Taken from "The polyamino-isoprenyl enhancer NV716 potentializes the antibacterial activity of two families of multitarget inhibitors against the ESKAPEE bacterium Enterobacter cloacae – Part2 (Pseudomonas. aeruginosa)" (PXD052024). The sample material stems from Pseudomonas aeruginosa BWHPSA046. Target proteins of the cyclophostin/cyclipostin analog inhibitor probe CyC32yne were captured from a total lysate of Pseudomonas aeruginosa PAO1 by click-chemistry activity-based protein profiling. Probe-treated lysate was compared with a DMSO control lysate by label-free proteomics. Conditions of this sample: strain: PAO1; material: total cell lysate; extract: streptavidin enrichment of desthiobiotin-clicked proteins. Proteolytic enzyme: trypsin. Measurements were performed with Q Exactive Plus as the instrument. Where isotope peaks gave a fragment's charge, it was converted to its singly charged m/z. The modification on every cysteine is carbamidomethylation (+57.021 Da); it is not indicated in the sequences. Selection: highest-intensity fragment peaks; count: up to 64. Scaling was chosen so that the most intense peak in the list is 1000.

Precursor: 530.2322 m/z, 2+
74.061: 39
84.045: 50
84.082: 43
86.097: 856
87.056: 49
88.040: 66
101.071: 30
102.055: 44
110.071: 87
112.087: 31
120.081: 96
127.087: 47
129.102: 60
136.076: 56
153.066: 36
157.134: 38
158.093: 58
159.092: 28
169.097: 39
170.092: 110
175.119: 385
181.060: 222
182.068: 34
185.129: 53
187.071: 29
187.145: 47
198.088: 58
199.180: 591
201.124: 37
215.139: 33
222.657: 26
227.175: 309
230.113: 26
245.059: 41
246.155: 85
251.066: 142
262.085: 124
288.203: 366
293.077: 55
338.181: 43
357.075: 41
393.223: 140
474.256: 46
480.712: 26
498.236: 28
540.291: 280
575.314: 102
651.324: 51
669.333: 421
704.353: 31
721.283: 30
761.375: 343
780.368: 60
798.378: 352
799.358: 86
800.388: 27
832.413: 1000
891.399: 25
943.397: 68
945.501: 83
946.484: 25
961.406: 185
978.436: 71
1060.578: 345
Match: NM(ox)EEFFAR
Confidence: 0.99
Could also be: -
Modifications: oxidation on M2
Precursor error: +0.7 ppm
Cleavages seen: 6 of 7
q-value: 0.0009
Protein match: NADH-quinone oxidoreductase subunit F (nuoF, Q9I0J7)
Protein's organism: Pseudomonas aeruginosa
Order not fixed by the main ion series: N1-M2
Interpreted peaks: {"imm E-H2O": 84.045, "a1": 87.056, "imm E": 102.055, "imm R-NH3": 112.087, "imm F": 120.081, "y1-NH3": 158.093, "y1": 175.119, "b2-CH4SO": 198.088, "b2-NH3": 245.059, "y2": 246.155, "b2": 262.085, "y3": 393.223, "y4": 540.291, "y5-H2O": 651.324, "y5": 669.333, "y6-H2O": 780.368, "y6": 798.378}